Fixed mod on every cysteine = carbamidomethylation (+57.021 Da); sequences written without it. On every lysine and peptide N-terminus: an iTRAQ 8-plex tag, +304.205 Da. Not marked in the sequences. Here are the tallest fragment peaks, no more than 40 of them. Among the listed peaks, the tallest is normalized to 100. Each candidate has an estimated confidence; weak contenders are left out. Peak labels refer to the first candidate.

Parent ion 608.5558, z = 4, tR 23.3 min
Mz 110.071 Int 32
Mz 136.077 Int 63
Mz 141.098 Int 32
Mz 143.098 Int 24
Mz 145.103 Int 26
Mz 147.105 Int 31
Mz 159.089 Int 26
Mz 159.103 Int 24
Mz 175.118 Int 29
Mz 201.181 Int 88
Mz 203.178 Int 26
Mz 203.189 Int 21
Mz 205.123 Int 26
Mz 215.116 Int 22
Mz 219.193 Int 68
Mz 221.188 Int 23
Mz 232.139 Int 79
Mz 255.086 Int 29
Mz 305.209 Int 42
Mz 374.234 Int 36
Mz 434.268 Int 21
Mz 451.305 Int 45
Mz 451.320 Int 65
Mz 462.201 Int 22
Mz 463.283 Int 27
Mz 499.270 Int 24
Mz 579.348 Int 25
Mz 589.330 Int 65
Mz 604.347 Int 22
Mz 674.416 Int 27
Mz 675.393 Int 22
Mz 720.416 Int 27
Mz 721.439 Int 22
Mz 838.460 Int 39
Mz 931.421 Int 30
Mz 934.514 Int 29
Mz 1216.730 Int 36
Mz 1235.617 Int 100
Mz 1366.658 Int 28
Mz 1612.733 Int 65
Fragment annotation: 175.118 [y1 +R] | 232.139 [y2 +G] | 462.201 [y4 +DD] | 1235.617 [y8] | 1366.658 [y9 +M] | 1612.733 [y11 +DM] | 463.283 [b2 +SA] | 720.416 [b5 +GSL] | 934.514 [b7 +VD] | 215.116 [y2-17] | 589.330 [b4-18]
ID: SAGSLVDMMPEKDDDGR - 99%
PTMs: only the fixed ones | Molecular formula: C86[13C]14H167N27[15N]2O36S2 | Mass error: -1.6 ppm | Precursor neutral mass: 2430.194 Da | Stretches of unproven order: S1-A2, G3-L5, P10-D13

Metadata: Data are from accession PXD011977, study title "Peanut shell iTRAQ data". Origin (species): Arachis hypogaea. Sample details: run type: fraction series; material: shell; extract: high-pH reversed-phase peptide fraction; itraq channels: mixed treatment conditions. Peptides were produced with trypsin as the protease. Instrument: TripleTOF 5600.